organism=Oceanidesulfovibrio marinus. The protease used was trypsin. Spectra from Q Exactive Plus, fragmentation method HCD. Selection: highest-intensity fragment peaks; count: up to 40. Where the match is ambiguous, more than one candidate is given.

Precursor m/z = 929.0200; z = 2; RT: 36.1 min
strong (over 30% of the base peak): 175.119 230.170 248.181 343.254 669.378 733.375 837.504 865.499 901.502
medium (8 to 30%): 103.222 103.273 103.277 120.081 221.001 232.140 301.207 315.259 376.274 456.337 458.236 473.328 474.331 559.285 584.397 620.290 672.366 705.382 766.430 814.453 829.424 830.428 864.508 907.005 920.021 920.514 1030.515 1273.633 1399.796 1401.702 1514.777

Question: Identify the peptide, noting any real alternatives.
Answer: [+229.1629]-IIQGQSESILTPEGR [very high]

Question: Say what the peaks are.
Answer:
230.170 → intact tag
343.254 → b1
175.119 → y1
232.140 → y2
456.337 → b2
458.236 → y4
315.259 → a1
1514.777 → y14
584.397 → b3
1401.702 → y13
559.285 → y5
1273.633 → y12
1399.796 → b11
672.366 → y6